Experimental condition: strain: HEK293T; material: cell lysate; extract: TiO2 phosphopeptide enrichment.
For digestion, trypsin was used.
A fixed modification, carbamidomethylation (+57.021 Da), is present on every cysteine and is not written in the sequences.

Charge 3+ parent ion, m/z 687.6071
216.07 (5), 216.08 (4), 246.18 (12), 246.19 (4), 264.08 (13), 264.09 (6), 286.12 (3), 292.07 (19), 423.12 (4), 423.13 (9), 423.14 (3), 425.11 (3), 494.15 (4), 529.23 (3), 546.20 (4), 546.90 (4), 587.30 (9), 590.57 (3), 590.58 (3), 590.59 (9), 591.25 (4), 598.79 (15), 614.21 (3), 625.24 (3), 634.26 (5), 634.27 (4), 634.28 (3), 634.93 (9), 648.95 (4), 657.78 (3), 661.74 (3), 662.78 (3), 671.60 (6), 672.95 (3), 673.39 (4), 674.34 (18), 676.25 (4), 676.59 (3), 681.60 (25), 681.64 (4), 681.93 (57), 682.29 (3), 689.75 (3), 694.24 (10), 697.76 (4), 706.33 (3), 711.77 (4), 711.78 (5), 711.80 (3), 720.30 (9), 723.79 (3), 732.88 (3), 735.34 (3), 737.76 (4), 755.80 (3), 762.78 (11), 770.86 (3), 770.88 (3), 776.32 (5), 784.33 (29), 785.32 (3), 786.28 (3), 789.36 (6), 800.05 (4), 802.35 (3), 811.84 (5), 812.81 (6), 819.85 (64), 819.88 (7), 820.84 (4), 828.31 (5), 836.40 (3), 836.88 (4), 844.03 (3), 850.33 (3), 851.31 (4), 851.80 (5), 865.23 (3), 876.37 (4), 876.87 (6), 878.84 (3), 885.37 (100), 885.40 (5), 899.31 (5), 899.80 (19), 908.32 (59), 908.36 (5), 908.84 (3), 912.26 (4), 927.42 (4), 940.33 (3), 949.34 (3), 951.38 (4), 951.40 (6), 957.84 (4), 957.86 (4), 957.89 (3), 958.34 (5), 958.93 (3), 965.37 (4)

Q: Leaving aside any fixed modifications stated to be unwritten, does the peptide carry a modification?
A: Affirmative: phosphorylation on Y6.

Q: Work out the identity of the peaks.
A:
- 885.37: y14 2+
- 819.85: y13 2+
- 908.32: b14 2+
- 681.93: p-NH3 3+
- 784.33: y12 2+
- 681.60: p-H2O 3+
- 292.07: b2
- 899.80: b14-NH3 2+
- 674.34: y6
- 598.79: y10 2+
- 264.08: a2
- 246.18: y2
- 694.24: b10 2+
- 587.30: y5
- 720.30: y11 2+
- 789.36: y7
- 876.87: y14-NH3 2+
- 899.31: b14-H2O 2+
- 634.26: y15 3+
- 711.78: y11-NH3 2+
- 957.86: b15 2+
- 737.76: b11 2+
- 494.15: b4
- 876.37: y14-H2O 2+
- 423.12: b3
- 546.90: y13 3+
- 865.23: b6
- 590.58: y14 3+
- 786.28: b12 2+
- 949.34: b15-NH3 2+

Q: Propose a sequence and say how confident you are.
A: CMMAQY(+79.97)NRHDSPEDVK
P(correct): 99%